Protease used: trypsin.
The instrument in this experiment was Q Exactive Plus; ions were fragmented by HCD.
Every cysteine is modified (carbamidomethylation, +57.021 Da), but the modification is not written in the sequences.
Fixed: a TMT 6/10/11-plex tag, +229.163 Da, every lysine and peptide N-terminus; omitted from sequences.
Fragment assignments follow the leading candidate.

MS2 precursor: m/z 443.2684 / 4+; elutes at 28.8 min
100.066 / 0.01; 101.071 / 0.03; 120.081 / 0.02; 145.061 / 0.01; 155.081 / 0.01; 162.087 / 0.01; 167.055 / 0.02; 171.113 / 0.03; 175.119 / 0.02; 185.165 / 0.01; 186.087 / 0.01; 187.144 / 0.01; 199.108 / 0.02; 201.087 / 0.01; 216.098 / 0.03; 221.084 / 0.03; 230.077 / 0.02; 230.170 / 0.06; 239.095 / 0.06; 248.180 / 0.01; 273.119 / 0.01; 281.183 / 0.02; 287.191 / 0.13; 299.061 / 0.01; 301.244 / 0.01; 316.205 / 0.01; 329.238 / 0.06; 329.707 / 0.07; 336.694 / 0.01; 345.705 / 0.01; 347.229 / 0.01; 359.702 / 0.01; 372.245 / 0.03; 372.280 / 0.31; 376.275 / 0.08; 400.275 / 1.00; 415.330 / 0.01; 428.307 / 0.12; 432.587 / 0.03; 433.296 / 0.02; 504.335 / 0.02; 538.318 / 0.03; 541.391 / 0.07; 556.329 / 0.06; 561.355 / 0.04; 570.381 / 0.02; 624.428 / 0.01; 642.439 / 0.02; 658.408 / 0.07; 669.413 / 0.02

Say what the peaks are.
376.275: y1 +K, 504.335: y2 +Q, 561.355: y3 +G, 281.183: y3++, 658.408: y4 +P, 329.707: y4++, 329.238: b1 +V, 428.307: b2 +V, 541.391: b3 +I, 642.439: b4 +T, 624.428: b4-H2O, 301.244: a1, 273.119: internal SGQ, 101.071: Imm-Q, 230.170: tag ion

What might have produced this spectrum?
1) VVITSGQPTPGQK 99%

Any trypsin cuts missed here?
Zero missed sites.

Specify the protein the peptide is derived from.
Pyruvate kinase (pyk, A0A6P1ZEY1), residues 449 to 461.

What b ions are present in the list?
b1, b2, b3 and b4.